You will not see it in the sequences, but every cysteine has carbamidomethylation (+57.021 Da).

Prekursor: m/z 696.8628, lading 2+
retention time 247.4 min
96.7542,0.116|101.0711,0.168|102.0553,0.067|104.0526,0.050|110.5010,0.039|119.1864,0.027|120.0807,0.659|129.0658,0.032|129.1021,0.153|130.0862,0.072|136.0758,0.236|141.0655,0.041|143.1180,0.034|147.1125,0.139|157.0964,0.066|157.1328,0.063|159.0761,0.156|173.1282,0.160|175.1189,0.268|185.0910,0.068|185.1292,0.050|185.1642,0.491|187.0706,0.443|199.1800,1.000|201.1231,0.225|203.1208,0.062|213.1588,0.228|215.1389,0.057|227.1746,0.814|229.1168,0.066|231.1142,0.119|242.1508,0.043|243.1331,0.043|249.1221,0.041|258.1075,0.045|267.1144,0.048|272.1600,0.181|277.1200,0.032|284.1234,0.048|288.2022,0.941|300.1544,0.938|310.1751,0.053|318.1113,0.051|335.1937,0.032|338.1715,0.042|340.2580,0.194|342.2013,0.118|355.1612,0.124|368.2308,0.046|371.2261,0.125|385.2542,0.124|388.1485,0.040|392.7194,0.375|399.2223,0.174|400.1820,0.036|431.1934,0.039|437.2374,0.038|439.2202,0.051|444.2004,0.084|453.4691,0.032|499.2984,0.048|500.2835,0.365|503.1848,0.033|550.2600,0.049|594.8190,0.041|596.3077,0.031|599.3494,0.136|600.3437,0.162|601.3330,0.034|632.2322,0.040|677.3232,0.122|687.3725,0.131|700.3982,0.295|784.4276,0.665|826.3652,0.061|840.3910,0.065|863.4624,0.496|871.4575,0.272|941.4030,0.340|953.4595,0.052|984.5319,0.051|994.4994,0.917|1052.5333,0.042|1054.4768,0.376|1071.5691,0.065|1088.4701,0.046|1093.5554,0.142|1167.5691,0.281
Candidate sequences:
* GELVMYTVPDLR (0.99)
Mods: none; Calculated monoisotopic mass: 1391.7119 Da; Mass error: -0.6 ppm; Bond coverage: 9 of 11; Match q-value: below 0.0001; Protein match: Lethal giant larvae homologue 2 domain-containing protein (TRIADDRAFT_31093, B3S8G3); Order not fixed by the main ion series: G1-E2, P9-D10
Annotated peaks:
* 102.0553 = imm E
* 104.0526 = imm M
* 136.0758 = imm Y
* 159.0761 = a2
* 175.1189 = y1
* 187.0706 = b2
* 272.1600 = a3
* 288.2022 = y2
* 300.1544 = b3
* 342.2013 = internal-ELV
* 371.2261 = a4
* 399.2223 = b4
* 500.2835 = y4
* 594.8190 = y10-H2O 2+
* 599.3494 = y5
* 700.3982 = y6
* 863.4624 = y7
* 994.4994 = y8
Probably co-isolated: LSQDGIQEFSLSPSTNPIR, 3+, precursor 697.03. Ions: b2 201.1231, y3 385.2542, y4 499.2984, y5 600.3437, y6 687.3725, y7 784.4276, y8 871.4575, y10 1071.5691

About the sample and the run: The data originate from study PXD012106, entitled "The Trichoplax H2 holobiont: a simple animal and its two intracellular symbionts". Derived from Trichoplax sp. H2. Experimental condition: material: whole animals. Digestion enzyme: trypsin. Setup: Q Exactive, HCD.